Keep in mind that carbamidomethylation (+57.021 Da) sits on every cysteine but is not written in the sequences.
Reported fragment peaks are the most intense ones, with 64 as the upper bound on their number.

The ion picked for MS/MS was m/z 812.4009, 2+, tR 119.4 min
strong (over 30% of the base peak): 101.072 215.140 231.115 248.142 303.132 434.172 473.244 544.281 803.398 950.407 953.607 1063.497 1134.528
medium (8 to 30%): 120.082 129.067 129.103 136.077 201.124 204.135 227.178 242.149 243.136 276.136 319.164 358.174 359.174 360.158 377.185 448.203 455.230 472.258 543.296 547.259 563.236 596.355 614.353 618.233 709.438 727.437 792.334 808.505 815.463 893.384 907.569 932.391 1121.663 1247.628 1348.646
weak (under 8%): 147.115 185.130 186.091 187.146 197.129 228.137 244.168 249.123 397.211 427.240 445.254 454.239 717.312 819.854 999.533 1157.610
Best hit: QFTLALGTTQDEN[+0.9840]GK
Confidence: high
Other contenders: none
Mods: deamidation on N13
Calculated monoisotopic mass: 1622.7788 Da
Error: +5.2 ppm
Matched intensity: 64%
Cleavages seen: 12 of 14
Protein: Sphingomyelin phosphodiesterase 4 (SMPD4, Q9NXE4)
Taxon: Homo sapiens
What each peak is: 101.07: a1 | 120.08: immonium F | 129.10: y1-H2O | 147.12: y1 | 185.13: internal LA | 187.15: internal TL-CO | 197.13: internal TL-H2O | 204.14: y2 | 215.14: internal TL | 231.12: internal FT-H2O | 242.15: internal ALG | 248.14: a2 | 249.12: internal FT | 276.14: b2 | 319.16: y3 | 359.17: b3-H2O | 360.16: b3-NH3 | 377.19: b3 | 448.20: y4 | 472.26: b4-H2O | 473.24: b4-NH3 | 543.30: b5-H2O | 544.28: b5-NH3 | 563.24: y5 | 792.33: y7 | 803.40: p-H2O²⁺ | 893.38: y8 | 932.39: y9-H2O | 950.41: y9 | 1063.50: y10 | 1134.53: y11 | 1247.63: y12 | 1348.65: y13

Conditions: Sample: Homo sapiens. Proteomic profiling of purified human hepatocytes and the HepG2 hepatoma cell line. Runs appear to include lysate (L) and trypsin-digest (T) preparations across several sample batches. Sample conditions: method: Q Exactive, LC-MS/MS. Cleavage enzyme: trypsin. Precursor fragmentation: HCD.